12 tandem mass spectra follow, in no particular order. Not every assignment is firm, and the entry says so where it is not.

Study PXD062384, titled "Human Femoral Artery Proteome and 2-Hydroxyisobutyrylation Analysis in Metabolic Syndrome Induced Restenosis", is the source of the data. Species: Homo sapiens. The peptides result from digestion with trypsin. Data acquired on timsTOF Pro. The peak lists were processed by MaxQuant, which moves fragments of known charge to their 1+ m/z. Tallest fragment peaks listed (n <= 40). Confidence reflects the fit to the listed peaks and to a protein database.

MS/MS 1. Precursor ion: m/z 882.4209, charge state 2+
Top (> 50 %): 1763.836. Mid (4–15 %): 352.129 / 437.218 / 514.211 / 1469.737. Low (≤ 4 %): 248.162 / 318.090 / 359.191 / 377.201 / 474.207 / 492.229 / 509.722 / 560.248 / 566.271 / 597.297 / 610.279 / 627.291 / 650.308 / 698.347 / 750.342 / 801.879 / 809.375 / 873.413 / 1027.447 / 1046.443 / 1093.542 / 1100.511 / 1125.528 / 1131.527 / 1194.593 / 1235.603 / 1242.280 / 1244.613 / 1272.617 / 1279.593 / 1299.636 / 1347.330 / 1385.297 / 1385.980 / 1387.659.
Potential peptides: {"MYGISLC(cam)QAILDETK and a sodium ion in place of a proton (+21.982 Da), position not fixed by the fragments": "very likely, 90%"}
Interpreted peaks: 248.162: y2; 377.201: y3; 514.211: y4; 627.291: y5; 1299.636: y11; 650.308: y11++; 1469.737: y13; 352.129: b3; 1387.659: b12; 359.191: y3-H2O; 610.279: y5-NH3; 1194.593: y10-H2O; 698.347: y12-NH3++; 873.413: parent-H2O++; 1763.836: parent

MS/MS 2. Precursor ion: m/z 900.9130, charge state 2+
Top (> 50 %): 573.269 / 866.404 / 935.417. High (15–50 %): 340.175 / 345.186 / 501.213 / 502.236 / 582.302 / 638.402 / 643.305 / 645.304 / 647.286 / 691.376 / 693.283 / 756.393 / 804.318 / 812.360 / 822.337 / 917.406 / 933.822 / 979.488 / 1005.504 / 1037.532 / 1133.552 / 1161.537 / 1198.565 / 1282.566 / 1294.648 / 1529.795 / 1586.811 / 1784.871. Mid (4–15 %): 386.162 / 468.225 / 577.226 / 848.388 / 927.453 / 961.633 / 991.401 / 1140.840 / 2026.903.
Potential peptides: {"SGTIC(cam)SSELPGAFEAAGF": "toss-up, 60%"}
Interpreted peaks: 866.404: y9; 979.488: y10; 693.283: b7; 822.337: b8; 935.417: b9; 848.388: y9-H2O; 501.213: b5-H2O; 804.318: b8-H2O; 917.406: b9-H2O; 573.269: int. PGAFEA

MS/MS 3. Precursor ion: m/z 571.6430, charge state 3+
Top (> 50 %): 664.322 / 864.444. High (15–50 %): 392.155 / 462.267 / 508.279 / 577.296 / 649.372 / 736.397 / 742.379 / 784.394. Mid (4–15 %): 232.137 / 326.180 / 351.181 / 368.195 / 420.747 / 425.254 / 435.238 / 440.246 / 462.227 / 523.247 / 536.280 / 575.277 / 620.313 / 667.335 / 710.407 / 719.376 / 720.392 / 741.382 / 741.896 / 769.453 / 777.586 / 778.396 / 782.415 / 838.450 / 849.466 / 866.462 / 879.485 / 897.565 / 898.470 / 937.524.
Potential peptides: {"PVPGQGLSLSISDSSIR": "very likely, 90%"}
Mods: none
Interpreted peaks: 462.267: y4; 577.296: y5; 664.322: y6; 864.444: y8; 536.280: b6; 649.372: b7; 736.397: b8; 462.227: b5-NH3; 719.376: b8-NH3

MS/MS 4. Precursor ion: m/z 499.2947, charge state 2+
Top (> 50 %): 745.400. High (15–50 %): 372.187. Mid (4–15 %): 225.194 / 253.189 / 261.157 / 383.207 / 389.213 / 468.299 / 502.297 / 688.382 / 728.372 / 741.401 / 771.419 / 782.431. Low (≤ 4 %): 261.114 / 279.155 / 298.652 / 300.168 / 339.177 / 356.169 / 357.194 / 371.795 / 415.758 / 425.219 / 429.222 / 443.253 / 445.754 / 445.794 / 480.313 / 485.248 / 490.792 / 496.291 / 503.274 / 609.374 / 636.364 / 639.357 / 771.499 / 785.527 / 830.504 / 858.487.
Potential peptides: {"(+26)-LLGWIQNK": "very likely, 85%"}
Mods: an acetaldehyde adduct on the N-terminus
Interpreted peaks: 261.157: y2; 389.213: y3; 502.297: y4; 688.382: y5; 745.400: y6; 858.487: y7; 253.189: b2; 496.291: b4; 609.374: b5; 372.187: y3-NH3; 728.372: y6-NH3; 225.194: a2; 468.299: a4; 490.792: parent-NH3++; 300.168: int. WI; 357.194: int. LGW; 485.248: int. GWIQ

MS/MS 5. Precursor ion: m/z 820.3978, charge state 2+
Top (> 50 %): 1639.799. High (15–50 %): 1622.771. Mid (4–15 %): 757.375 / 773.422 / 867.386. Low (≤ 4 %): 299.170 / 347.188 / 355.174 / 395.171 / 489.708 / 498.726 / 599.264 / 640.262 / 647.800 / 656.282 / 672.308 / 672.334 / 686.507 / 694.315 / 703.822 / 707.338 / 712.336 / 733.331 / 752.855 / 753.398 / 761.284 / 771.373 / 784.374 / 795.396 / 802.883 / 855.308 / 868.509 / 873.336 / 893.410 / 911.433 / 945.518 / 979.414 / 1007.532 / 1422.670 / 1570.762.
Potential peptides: unidentified

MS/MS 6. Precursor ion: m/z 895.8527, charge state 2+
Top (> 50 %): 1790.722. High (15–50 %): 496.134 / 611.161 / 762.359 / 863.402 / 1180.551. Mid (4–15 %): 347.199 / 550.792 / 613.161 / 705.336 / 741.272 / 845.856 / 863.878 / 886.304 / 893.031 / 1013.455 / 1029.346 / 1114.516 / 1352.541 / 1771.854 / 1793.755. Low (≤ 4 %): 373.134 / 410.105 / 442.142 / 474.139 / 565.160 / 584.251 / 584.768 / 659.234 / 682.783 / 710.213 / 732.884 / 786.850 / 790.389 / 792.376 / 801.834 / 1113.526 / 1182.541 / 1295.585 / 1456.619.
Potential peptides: {"C(cys)LC(cam)DPGYTGPTC(cam)ATR": "toss-up, 40%"}
Interpreted peaks: 347.199: y3; 705.336: y6; 762.359: y7; 863.402: y8; 1180.551: y11; 1295.585: y12; 496.134: b3; 611.161: b4; 1029.346: b8

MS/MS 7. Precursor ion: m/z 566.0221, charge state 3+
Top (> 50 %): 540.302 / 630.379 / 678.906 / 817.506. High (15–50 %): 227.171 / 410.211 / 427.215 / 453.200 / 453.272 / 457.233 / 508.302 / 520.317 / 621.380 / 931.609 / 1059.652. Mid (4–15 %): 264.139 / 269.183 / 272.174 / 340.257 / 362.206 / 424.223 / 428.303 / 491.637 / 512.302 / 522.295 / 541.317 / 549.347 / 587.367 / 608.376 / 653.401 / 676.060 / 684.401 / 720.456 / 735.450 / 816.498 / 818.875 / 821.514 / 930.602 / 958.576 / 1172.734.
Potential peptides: {"LILPSLELPVLHVPR": "near certain, 99%"}
Mods: none
Interpreted peaks: 272.174: y2; 508.302: y4; 621.380: y5; 720.456: y6; 817.506: y7; 930.602: y8; 1059.652: y9; 1172.734: y10; 630.379: y11++; 678.906: y12++; 735.450: y13++; 227.171: b2; 340.257: b3; 453.272: int. LELP; 540.302: int. PSLEL

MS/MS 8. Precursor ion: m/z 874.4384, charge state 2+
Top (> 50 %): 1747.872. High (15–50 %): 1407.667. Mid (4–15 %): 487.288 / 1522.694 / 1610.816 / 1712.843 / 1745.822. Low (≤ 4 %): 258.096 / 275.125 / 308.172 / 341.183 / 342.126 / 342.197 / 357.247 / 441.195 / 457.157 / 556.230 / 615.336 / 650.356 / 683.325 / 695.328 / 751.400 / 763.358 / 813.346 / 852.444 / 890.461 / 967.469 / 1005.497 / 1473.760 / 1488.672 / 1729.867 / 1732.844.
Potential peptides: {"HHGLAVFQDEGAEPLK": "very likely, 90%"}
Mods: none
Interpreted peaks: 357.247: y3; 1473.760: y14; 1610.816: y15; 275.125: b2; 615.336: b6; 890.461: b8; 1005.497: b9; 1488.672: b14; 1747.872: parent

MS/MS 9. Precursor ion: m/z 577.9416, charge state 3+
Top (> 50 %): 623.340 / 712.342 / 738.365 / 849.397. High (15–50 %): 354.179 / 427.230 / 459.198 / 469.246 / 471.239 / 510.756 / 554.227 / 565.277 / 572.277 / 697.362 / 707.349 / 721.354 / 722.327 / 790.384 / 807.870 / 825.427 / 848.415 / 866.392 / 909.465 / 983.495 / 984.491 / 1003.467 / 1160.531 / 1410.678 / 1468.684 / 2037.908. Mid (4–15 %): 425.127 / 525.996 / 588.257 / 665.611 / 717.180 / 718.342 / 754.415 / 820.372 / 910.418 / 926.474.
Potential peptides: {"TYGHLYMQN(deam)SELFK": "very likely, 90%"}
Mods: deamidation on N9
Interpreted peaks: 623.340: y5; 738.365: y6; 1160.531: y9; 1410.678: y11; 459.198: b4; 572.277: b5; 866.392: b7; 848.415: y7-H2O; 849.397: y7-NH3

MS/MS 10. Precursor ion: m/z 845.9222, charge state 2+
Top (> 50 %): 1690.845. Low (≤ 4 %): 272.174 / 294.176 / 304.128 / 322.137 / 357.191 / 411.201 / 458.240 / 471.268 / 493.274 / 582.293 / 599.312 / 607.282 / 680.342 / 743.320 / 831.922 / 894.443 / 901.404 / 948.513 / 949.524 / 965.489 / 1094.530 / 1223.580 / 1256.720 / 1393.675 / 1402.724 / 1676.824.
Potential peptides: {"SLEYLDLSFNQIAR with a sodium ion in place of a proton (+21.982 Da); the site is not settled": "long shot, 25%"}
Interpreted peaks: 948.513: y8; 743.320: b6; 1690.845: parent; 949.524: y8 isotope

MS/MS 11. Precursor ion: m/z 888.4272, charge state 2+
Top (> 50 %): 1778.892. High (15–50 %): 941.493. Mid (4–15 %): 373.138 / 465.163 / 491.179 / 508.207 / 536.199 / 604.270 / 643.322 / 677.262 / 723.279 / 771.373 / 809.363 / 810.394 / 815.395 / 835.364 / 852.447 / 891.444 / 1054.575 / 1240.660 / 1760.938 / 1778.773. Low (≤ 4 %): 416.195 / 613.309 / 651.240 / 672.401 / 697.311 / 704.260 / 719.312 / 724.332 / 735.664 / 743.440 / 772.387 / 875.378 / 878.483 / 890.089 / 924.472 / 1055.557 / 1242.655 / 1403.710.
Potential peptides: {"ADGEYWLGLQNM(ox)HLL": "likely, 65%", "ADGEYWLGLQNMH(ox)LL": "long shot, 20%"}
Interpreted peaks for the first candidate: 643.322: y5; 771.373: y6; 941.493: y8; 1054.575: y9; 1240.660: y10; 1403.710: y11; 373.138: b4; 536.199: b5; 835.364: b7; 924.472: y8-NH3; 704.260: b6-H2O; 508.207: a5; 465.163: int. DGEY

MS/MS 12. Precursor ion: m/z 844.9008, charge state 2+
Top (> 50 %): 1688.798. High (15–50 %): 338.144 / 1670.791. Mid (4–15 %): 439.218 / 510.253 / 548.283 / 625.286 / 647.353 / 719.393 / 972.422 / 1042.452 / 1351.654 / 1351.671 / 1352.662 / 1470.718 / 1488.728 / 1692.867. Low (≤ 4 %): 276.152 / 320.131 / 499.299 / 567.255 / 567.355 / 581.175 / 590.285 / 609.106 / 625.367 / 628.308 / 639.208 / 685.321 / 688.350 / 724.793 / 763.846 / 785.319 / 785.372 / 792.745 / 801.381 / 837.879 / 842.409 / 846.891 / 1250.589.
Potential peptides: {"EAHPLVASVC(cam)N(deam)AYEK": "near certain, 99%"}
Mods: carbamidomethylation on C10 and deamidation on N11
Interpreted peaks: 276.152: y2; 439.218: y3; 510.253: y4; 625.286: y5; 785.319: y6; 1042.452: y9; 1351.654: y12; 1488.728: y13; 338.144: b3; 548.283: b5; 647.353: b6; 590.285: b11++; 1250.589: b12; 1470.718: y13-H2O; 320.131: b3-H2O; 1688.798: parent; 1352.662: y12 isotope